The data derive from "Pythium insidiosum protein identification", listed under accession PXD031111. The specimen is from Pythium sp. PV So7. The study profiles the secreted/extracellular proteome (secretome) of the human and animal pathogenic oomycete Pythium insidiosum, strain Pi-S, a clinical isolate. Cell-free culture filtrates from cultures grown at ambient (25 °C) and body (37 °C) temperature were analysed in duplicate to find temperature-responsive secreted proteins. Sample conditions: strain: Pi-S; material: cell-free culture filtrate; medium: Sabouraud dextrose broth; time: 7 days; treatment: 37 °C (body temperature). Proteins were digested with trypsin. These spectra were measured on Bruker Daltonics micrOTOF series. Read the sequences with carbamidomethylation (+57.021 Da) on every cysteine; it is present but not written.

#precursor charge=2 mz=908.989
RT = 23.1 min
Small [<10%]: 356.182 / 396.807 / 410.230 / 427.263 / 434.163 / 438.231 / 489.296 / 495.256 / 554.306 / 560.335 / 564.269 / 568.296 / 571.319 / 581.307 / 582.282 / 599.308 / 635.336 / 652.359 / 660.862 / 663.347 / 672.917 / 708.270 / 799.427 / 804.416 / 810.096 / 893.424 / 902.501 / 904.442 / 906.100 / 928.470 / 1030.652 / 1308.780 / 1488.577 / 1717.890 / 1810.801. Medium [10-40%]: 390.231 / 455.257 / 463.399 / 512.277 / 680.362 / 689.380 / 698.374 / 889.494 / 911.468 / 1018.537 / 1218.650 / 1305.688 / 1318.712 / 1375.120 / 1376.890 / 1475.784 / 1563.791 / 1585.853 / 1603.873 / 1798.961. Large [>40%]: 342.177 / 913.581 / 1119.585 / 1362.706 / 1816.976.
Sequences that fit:
1. VNQIGSVTESIEAVTAAK (confidence 0.99)
Formula: C77H133N21O29; Theoretical neutral mass: 1815.9578 Da; Intensity explained: 56%; Bonds covered: 13 of 17; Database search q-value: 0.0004; Source protein: phosphopyruvate hydratase (P43SY_002025, A0AAD5Q813); Residues the ladder does not order: S10-I11, T15-K18
Explained peaks:
ion	m/z
y(4)	390.231
y(5)	489.296
y(6)	560.335
y(7)	689.380
y(9)	889.494
y(10)	1018.537
y(11)	1119.585
y(12)	1218.650
y(13)	1305.688
y(14)	1362.706
y(15)	1475.784
y(16)	1603.873
y(17)	1717.890
b(3)	342.177
b(4)	455.257
b(5)	512.277
b(6)	599.308
b(7)	698.374
b(8)	799.427
b(9)	928.470
y(16)-H2O	1585.853
b(4)-NH3	438.231
b(5)-NH3	495.256
b(6)-H2O	581.307
b(6)-NH3	582.282
b(7)-H2O	680.362
a(4)	427.263
a(6)	571.319